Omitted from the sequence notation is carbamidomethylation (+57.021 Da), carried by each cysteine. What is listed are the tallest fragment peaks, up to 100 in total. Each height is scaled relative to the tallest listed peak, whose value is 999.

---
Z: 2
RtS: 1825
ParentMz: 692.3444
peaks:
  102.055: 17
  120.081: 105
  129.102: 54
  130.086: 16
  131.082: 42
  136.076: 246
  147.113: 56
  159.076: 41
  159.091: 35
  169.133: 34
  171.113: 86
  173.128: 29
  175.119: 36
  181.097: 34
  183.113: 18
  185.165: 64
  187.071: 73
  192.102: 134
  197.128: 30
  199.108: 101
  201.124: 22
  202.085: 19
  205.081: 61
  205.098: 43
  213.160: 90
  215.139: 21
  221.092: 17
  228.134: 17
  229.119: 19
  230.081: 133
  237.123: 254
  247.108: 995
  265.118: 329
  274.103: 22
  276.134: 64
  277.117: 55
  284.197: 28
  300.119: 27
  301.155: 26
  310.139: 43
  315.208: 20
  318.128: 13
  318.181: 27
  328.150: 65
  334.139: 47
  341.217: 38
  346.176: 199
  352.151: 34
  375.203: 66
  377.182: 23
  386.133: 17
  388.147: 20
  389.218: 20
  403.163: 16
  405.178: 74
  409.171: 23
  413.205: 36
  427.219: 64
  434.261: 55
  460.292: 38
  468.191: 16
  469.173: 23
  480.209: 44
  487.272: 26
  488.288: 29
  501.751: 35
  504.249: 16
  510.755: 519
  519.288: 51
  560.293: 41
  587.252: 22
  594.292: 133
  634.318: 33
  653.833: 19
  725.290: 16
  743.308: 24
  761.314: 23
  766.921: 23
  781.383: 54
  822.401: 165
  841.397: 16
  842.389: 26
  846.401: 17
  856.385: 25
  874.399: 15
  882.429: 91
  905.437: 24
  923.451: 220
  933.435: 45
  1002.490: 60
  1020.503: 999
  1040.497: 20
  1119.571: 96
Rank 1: YTVPTEVCSSLK
Match probability: 99%
Lower-ranked matches: none found
Modifications: only the fixed ones
Calculated mass: 1382.6752 Da
Matched intensity: 69%
Cleavages seen: 7 of 11
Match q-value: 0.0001
From protein: Lipoprotein (MXAN_6837, Q1CXB9)
Location: 178-189
Protein's organism: Myxococcus xanthus
Neutral mass: 1382.674 Da
Order taken from the database: Y1-T2, E6-V7, S9-L11
Identified fragments: 1020.503 = y9, 247.108 = b2-18, 510.755 = y9^2, 265.118 = b2, 237.123 = a2, 136.076 = Imm-Y, 923.451 = y8, 346.176 = b3-18, 822.401 = y7, 594.292 = y5, 199.108 = int. PT, 1119.571 = y10, 171.113 = int. PT-28, 328.150 = int. PTE, 427.219 = int. VPTE, 1002.490 = y9-18, 147.113 = y1, 434.261 = y4, 129.102 = y1-18, 310.139 = int. PTE-18, 560.293 = y10^2, 501.751 = y9-18^2, 181.097 = int. PT-18, 169.133 = int. VP-28, 197.128 = int. VP, 173.128 = int. TV-28, 905.437 = y8-18, 201.124 = int. TV, 587.252 = int. PTEVC, 229.119 = int. EV, 183.113 = int. TV-18, 102.055 = Imm-E, 130.086 = y1-17
Likely interfering peptide: SADNLTFDGSSIR, 2+, precursor 691.83. Ions: 159.076 = b2, 175.119 = y1, 274.103 = b3, 388.147 = b4, 519.288 = y5, 634.318 = y6, 781.383 = y7, 882.429 = y8

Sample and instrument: organism=Myxococcus xanthus DK 1622. The sample: strain: DK1622 derivative. Proteins were proteolysed with trypsin. Tandem mass spectra were obtained on Q Exactive.